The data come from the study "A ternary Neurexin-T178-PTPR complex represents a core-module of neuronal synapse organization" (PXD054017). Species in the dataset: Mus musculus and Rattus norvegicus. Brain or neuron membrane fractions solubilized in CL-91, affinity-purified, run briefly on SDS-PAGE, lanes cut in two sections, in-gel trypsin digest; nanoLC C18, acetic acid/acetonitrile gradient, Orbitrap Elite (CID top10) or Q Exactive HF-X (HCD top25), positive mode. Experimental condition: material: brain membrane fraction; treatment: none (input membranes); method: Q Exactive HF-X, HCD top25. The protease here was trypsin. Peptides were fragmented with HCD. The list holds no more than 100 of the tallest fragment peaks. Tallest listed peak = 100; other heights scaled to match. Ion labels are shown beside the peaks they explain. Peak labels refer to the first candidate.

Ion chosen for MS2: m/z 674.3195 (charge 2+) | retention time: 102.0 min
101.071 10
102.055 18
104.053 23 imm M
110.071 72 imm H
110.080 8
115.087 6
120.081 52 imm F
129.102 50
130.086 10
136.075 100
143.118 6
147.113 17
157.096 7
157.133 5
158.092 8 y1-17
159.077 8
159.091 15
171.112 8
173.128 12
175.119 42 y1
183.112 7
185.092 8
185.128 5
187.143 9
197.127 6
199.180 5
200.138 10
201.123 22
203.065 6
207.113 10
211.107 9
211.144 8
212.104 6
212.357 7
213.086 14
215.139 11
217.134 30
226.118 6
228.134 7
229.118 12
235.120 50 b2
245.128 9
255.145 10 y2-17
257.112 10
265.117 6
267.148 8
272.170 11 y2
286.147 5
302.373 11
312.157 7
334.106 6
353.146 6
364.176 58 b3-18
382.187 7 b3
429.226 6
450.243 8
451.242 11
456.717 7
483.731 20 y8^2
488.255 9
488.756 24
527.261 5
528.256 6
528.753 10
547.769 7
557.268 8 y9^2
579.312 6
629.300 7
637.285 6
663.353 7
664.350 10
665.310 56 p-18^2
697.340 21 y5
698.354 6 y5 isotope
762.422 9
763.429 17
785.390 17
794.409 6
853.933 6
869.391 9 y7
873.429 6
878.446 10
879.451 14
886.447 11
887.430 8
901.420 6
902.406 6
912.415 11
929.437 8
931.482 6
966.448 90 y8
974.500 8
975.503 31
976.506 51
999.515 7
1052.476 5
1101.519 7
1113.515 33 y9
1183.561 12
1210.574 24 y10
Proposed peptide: HPFPGDFMFPR 99%
Modified residues: none
Intensity explained: 39%
Cleavages seen: 7 of 10
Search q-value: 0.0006
Taxon: Mus musculus
Residues the ladder does not order: G5-D6, F7-F9